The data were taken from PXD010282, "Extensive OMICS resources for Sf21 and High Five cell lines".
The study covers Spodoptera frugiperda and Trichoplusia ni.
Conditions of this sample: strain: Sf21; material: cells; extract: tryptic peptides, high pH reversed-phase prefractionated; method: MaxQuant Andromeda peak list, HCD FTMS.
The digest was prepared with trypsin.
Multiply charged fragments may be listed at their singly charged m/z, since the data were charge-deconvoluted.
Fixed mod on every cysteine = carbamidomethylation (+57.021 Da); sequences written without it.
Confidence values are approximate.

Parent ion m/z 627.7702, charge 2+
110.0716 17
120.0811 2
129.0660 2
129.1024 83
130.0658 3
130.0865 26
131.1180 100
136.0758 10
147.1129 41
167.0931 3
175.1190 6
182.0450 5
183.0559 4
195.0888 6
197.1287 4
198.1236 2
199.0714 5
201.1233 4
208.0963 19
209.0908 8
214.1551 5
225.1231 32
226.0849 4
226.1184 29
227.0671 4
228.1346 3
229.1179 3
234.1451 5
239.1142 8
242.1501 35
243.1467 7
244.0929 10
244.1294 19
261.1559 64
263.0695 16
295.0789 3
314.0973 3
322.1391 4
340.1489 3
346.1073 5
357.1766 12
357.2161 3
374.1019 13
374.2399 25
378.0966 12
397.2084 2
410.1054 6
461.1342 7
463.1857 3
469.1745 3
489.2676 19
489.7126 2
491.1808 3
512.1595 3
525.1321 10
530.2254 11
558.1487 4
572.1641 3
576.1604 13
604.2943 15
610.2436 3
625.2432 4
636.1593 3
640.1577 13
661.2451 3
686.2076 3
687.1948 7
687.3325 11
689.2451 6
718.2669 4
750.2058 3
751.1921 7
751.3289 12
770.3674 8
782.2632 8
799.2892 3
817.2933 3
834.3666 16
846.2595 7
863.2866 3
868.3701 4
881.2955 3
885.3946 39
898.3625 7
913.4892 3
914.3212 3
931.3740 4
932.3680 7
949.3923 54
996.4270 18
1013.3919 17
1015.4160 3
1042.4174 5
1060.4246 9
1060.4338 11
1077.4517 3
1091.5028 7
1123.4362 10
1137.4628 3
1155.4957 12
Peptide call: LQDM[+15.9949]M[+15.9949]DDINK [secure, 99%]
Modifications: oxidation on M4 and oxidation on M5; Elemental formula: C49H83N13O21S2; Monoisotopic mass: 1253.5268 Da; Mass error: -0.8 ppm; Intensity explained: 49%; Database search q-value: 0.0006; Precursor neutral mass: 1253.526 Da; Residues whose order the peaks leave open: L1-Q2
Assignments:
y1: 147.1129
y2: 261.1559
y3: 374.2399
y4: 489.2676
y5: 604.2943
y6: 751.3289
y7: 898.3625
y8: 1013.3919
b2: 242.1501
b3: 357.1766
b7: 881.2955
y1-18: 129.1024
y1-17: 130.0865
y2-18: 243.1467
y2-17: 244.1294
y3-17: 357.2161
y6-64: 687.3325
y7-64: 834.3666
y8-64: 949.3923
y9-64: 1077.4517
y9-18: 1123.4362
b2-17: 225.1231
b3-17: 340.1489
b7-18: 863.2866
a2: 214.1551
int M[+15.9949]DD: 378.0966
int DM[+15.9949]M[+15.9949]: 410.1054
int M[+15.9949]DDI: 491.1808
int DM[+15.9949]M[+15.9949]D: 525.1321